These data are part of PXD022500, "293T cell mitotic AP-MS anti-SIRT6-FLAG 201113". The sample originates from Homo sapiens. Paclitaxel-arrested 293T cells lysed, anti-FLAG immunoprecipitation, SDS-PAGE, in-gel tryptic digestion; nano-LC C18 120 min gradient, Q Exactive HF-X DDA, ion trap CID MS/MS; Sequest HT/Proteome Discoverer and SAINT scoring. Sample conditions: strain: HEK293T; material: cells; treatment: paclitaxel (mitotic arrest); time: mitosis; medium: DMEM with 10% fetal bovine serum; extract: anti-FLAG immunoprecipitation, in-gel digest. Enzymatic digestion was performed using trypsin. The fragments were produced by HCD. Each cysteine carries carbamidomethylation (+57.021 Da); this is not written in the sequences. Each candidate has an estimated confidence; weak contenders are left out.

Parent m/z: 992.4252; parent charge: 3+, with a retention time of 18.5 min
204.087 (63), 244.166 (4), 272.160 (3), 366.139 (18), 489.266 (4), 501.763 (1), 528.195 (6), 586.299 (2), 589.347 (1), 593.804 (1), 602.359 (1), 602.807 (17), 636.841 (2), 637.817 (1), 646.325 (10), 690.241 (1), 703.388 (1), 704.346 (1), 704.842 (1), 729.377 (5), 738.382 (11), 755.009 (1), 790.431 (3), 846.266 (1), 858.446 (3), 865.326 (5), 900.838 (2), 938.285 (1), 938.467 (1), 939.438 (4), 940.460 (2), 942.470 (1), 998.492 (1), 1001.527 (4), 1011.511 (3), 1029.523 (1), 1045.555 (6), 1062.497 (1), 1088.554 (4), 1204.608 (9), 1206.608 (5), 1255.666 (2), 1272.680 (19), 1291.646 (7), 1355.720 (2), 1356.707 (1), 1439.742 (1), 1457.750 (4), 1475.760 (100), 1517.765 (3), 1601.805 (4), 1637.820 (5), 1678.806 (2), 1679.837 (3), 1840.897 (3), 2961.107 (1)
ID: ALSPN(HexNAc2Hex8)STISSAPK 90%
Chemical formula: C118H199N17O70 | Error: +0.1 ppm | Explained intensity: 67% | Protein: SUN domain-containing protein 2 (SUN2, Q9UH99) | Precursor neutral mass: 2974.254 Da | Order taken from the database: A1-L2, P4-N5, S6-I8, S9-A11, P12-K13
Peak labels: 204.09 ox HexNAc; 244.17 y2; 272.16 b3; 366.14 ox HexHexNAc; 489.27 y5; 528.20 ox Hex2HexNAc; 636.84 Y0(2+); 738.38 Y1(2+); 790.43 y8; 1001.53 y10; 1011.51 b11-H2O; 1029.52 b11; 1088.55 y11; 1272.68 Y0; 1475.76 Y1; 1840.90 Y3